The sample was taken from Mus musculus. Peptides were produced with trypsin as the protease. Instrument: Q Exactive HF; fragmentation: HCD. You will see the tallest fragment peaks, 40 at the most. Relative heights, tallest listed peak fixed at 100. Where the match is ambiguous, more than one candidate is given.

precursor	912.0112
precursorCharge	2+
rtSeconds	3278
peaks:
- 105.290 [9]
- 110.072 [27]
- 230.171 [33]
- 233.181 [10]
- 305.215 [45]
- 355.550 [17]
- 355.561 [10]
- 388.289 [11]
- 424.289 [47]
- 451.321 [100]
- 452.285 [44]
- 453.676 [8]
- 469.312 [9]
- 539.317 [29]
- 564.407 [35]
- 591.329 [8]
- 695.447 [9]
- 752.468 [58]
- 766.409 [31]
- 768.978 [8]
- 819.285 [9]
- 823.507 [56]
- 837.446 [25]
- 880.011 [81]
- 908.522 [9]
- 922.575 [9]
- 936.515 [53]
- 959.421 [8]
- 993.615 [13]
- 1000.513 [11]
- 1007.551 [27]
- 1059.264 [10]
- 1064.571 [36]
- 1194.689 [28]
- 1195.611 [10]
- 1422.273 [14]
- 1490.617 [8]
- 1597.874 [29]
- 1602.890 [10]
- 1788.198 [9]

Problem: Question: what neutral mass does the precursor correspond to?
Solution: Taking the proton mass 1.00728 off the m/z and then multiplying by 2 gives 1822.008 Da.

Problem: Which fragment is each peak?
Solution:
- intact tag, 305.215
- a1, 424.289
- y1, 451.321
- b1, 452.285
- b2, 539.317
- y2, 564.407
- y3, 695.447
- y4, 752.468
- b5-CH4SO, 766.409
- y5, 823.507
- b6-CH4SO, 837.446
- precursor-CH4SO^2, 880.011
- y6, 922.575
- b7-CH4SO, 936.515
- y7, 993.615
- b7, 1000.513
- b8-CH4SO, 1007.551
- b9-CH4SO, 1064.571
- b10-CH4SO, 1195.611

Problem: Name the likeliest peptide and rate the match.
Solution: (tmtpro)-FSM(ox)GSAVAGMLK(tmtpro)
Confidence: 0.99

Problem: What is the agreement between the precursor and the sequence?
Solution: Referenced to the computed m/z of 912.0062, the error is +5.5 ppm.

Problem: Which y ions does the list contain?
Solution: y1, y2, y3, y4, y5, y6 and y7.

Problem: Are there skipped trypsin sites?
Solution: None were missed.